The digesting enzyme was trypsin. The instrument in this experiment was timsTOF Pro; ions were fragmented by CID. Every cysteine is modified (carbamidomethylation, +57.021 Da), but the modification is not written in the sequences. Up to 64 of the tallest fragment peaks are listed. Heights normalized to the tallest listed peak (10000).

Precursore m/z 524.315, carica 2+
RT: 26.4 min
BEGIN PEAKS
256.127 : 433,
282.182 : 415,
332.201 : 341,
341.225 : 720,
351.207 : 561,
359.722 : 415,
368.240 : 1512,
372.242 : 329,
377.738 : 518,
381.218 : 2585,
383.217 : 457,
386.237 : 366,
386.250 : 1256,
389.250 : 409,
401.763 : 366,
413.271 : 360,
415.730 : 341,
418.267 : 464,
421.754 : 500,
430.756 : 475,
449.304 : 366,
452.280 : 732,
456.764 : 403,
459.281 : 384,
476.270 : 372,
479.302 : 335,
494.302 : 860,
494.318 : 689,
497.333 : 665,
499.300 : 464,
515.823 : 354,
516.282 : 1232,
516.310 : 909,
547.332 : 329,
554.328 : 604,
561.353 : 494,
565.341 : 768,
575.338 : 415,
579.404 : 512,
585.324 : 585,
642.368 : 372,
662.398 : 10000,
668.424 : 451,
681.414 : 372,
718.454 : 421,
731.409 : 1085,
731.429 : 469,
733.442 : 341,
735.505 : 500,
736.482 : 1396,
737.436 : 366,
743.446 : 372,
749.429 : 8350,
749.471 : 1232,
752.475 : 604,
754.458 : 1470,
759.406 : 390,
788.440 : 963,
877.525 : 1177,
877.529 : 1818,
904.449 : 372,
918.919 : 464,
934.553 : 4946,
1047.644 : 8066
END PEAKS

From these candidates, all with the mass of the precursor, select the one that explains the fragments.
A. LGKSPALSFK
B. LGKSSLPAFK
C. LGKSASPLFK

A (LGKSPALSFK).

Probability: 99%
Marked peaks:
381.22	y3
494.30	y4
565.34	y5
662.40	y6
749.43	y7
877.53	y8
934.55	y9
386.24	b4
554.33	b6
754.46	b8
377.74	b8^2
547.33	y5-18
731.41	y7-18
430.76	y8-17^2
282.18	b3-17
368.24	b4-18
737.44	b8-17